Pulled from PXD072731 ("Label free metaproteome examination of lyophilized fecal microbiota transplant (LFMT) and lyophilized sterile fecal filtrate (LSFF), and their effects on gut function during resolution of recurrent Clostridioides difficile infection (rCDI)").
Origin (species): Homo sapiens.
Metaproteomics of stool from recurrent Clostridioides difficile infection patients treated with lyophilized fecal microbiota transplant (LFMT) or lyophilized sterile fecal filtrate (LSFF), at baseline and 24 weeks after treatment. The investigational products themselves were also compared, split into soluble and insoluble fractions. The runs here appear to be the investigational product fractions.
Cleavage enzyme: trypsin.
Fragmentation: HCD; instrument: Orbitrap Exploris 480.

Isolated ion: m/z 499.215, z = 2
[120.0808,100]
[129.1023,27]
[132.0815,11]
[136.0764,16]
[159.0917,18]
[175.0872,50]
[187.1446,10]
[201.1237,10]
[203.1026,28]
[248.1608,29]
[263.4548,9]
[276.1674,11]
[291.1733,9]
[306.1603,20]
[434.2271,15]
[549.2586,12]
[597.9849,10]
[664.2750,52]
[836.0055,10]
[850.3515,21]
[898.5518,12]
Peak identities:
120.0808 immonium F
129.1023 y1-18
159.0917 immonium W
248.1608 y2
306.1603 a2
434.2271 y4
549.2586 y5
664.2750 y6
850.3515 y7
Leading candidate: FWDDGETK (99%)
Mods: none
Chemical formula: C45H60N10O16
Cleavages seen: 5 of 7
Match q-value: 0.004
Source protein: Sucrase-isomaltase, intestinal (SI, P14410)
Protein positions: 831-838
Neutral mass: 996.415 Da
Cleavage: one end was not made by the enzyme